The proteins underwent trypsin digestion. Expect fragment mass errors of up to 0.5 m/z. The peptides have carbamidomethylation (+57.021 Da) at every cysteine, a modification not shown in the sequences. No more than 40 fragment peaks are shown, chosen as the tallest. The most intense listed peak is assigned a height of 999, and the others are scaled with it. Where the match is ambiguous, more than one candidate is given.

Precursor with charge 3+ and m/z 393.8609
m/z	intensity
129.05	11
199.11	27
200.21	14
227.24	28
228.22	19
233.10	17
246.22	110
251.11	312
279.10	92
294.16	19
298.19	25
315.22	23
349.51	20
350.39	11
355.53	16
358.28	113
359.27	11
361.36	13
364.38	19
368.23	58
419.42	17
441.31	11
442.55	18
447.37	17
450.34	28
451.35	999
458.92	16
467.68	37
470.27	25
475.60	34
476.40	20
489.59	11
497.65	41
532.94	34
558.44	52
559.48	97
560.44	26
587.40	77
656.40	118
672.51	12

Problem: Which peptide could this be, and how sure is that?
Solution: DYWKPEDVK, probability 0.99

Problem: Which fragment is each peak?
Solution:
  451.35 y7²⁺
  251.11 a2
  358.28 y6²⁺
  246.22 y2
  279.10 b2
  587.40 y5
  467.68 b7²⁺
  532.94 y8²⁺

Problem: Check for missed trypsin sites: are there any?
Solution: None present.

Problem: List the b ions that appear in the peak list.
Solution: b2 and b7.

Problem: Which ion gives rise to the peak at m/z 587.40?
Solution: The peak at m/z 587.40 belongs to y5, i.e. the last 5 residues (PEDVK), charge 1+.

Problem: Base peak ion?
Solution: The ion observed at m/z 451.35 is y7²⁺. It represents the last 7 residues (WKPEDVK), charge 2+.